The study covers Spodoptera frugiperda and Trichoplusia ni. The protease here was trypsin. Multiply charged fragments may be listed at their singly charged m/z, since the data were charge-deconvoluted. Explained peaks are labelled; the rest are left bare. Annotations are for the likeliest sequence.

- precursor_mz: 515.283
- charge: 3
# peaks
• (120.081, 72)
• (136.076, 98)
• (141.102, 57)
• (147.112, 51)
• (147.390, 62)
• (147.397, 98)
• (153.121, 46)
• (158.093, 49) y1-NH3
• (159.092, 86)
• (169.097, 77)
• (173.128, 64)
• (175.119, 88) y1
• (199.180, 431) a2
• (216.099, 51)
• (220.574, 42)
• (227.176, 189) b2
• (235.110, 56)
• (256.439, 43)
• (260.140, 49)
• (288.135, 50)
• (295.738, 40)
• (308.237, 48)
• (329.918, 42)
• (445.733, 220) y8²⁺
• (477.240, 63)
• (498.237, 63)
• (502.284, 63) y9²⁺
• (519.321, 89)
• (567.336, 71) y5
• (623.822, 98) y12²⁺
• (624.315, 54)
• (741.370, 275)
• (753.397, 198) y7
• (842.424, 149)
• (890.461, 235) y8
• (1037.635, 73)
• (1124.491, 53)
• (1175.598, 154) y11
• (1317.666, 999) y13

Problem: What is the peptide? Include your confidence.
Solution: LLAAGN[Deamidated]LHADALAHR, good

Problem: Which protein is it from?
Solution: Spectrin alpha chain isoform X1 (LOC113494614, A0A7E5VKL6, Trichoplusia ni), residues 1908 to 1922.

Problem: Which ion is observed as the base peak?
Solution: The peak at m/z 1317.666 is the ion y13, which here means the last 13 residues (AAGNLHADALAHR), charge 1+.

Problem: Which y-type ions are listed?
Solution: y1, y5, y7, y8, y9, y11, y12 and y13.

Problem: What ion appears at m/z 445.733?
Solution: m/z 445.733 is due to y8²⁺, that is, the last 8 residues (HADALAHR), charge 2+.